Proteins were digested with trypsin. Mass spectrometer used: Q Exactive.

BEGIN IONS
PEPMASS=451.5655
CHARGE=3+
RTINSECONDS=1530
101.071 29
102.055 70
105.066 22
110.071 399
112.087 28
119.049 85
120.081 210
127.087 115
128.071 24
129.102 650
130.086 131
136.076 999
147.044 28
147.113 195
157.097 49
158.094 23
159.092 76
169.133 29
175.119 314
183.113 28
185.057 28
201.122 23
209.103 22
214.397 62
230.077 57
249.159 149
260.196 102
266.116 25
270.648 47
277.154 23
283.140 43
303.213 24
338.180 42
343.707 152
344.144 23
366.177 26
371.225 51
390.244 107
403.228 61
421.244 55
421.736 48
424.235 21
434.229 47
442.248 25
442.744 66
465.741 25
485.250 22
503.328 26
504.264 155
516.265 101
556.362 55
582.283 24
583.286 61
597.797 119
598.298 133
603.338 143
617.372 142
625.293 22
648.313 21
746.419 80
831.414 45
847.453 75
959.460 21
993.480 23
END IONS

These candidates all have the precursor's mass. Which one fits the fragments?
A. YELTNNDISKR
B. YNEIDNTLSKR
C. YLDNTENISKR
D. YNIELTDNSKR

The answer is C.

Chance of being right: 99%
Fragment assignments:
* 102.055 = Imm-E
* 112.087 = Imm-R-NH3
* 136.076 = Imm-Y
* 158.094 = y1-NH3
* 175.119 = y1
* 249.159 = a2
* 277.154 = b2
* 303.213 = y2
* 390.244 = y3
* 424.235 = y7++
* 503.328 = y4
* 617.372 = y5
* 746.419 = y6
* 847.453 = y7